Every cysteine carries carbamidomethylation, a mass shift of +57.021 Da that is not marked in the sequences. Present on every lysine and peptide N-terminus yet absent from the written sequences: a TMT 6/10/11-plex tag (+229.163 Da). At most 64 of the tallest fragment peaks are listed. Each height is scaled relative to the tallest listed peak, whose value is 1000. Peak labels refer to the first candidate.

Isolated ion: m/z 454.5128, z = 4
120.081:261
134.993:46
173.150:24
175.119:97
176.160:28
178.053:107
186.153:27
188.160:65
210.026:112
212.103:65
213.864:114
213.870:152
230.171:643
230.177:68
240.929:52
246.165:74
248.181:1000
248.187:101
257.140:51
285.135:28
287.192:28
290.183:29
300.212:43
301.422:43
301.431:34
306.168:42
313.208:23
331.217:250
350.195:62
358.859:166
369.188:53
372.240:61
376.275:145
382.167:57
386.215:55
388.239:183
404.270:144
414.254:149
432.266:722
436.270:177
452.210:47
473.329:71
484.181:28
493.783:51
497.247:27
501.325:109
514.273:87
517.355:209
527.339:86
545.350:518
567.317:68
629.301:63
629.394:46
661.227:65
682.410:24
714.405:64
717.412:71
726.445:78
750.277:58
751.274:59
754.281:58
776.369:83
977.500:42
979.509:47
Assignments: 376.28 -> y1; 372.24 -> y4^2; 436.27 -> y5^2; 493.78 -> y6^2; 567.32 -> y7^2; 331.22 -> b1; 432.27 -> b2; 545.35 -> b3; 682.41 -> b4; 629.39 -> y3-NH3; 726.45 -> y4-NH3; 414.25 -> b2-H2O; 527.34 -> b3-H2O; 404.27 -> a2; 517.36 -> a3; 120.08 -> immonium F; 230.17 -> cleaved tag
Top candidate: TTLHFDQPNRK (high, 99%)
Formula: C75[13C]8H133N21[15N]2O22 | Backbone bonds with an ion: 8 of 10 | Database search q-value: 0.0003 | Source protein: RAB11-binding protein RELCH (Relch, Q148V7) | Stretches of unproven order: P8-R10

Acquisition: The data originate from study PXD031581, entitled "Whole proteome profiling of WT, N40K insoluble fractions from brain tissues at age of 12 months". In terms of species, the sample is from Mus musculus. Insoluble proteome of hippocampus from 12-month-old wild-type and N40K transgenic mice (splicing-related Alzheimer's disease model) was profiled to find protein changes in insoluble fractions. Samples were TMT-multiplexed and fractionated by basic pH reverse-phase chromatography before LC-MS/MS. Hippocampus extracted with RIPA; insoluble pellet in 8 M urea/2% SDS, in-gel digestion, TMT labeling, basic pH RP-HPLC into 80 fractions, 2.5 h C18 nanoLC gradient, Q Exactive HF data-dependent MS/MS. Recorded for this sample: run type: fraction series; material: hippocampus; time: 12 months of age; extract: RIPA-insoluble fraction (8 M urea, 2% SDS); tmt mix: wild type and N40K transgenic; fraction: 15. Digestion enzyme: trypsin. The fragmentation method was HCD, and the measurements were made on Q Exactive HF.